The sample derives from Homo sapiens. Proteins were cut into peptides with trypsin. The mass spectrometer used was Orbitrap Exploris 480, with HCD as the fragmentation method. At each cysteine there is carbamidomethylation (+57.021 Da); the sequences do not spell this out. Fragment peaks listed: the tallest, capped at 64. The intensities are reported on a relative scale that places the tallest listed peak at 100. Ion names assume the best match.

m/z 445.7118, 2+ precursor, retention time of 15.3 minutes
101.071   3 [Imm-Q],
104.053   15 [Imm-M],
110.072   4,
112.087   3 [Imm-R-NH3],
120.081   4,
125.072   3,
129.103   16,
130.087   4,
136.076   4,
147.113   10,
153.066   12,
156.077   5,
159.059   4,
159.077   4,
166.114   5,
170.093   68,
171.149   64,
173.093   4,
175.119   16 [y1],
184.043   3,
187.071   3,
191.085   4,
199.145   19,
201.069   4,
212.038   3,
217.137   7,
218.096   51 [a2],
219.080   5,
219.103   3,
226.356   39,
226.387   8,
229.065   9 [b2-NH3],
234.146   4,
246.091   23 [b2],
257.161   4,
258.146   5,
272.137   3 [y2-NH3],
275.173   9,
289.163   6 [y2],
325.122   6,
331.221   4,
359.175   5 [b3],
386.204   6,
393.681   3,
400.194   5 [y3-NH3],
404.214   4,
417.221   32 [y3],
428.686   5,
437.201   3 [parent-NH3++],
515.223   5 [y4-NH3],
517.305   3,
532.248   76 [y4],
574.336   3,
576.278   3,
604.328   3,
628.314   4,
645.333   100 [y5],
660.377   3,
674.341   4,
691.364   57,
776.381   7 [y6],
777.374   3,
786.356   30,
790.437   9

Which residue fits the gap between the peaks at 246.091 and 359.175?
Gap 113.084: leucine or isoleucine (L/I), residue mass 113.084.

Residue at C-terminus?
Arginine (R).

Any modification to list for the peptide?
No reportable modification.

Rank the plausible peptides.
NMIDQNR
Conf.: 99%
Runners-up: -

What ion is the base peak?
Assignment for m/z 645.333: y5, i.e. the last 5 residues (IDQNR), charge 1+.